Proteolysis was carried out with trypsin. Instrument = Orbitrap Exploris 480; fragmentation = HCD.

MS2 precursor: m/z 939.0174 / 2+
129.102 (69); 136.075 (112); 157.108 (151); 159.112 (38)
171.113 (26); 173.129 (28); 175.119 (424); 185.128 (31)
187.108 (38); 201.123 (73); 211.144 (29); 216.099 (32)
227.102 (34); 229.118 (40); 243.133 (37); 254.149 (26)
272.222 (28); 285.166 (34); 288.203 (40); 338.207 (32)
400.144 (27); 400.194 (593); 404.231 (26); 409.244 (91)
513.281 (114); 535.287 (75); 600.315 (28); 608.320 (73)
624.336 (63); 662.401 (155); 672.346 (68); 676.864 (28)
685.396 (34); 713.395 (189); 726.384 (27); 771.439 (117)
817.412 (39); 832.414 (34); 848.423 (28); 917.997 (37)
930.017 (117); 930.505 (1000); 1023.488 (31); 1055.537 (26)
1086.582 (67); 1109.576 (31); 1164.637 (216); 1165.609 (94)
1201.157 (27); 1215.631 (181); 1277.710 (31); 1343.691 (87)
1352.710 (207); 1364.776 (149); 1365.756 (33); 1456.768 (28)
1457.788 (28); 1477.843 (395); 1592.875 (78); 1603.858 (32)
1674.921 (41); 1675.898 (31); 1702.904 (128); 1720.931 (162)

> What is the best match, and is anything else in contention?
RQDISLPYLEQLFVR (99%)

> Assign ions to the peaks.
imm Y: 136.075
y1-H2O: 157.108
int(IS-CO): 173.129
y1: 175.119
int(IS): 201.123
int(LP): 211.144
int(DI): 229.118
int(LE): 243.133
b2: 285.166
b3: 400.194
y3-NH3: 404.231
b4: 513.281
b9-NH3²⁺: 535.287
b5: 600.315
b10²⁺: 608.320
y5: 662.401
b11²⁺: 672.346
a6: 685.396
b6: 713.395
parent-H2O²⁺: 930.017
parent-NH3²⁺: 930.505
b9: 1086.582
y9: 1164.637
b10: 1215.631
y10: 1277.710
b11: 1343.691
y11: 1364.776
b12: 1456.768
y12: 1477.843
y13: 1592.875
b13: 1603.858
a14: 1674.921
b14: 1702.904
y14: 1720.931

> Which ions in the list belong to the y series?
y1, y5, y9, y10, y11, y12, y13 and y14.

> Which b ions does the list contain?
b2, b3, b4, b5, b6, b9, b10, b11, b12, b13 and b14.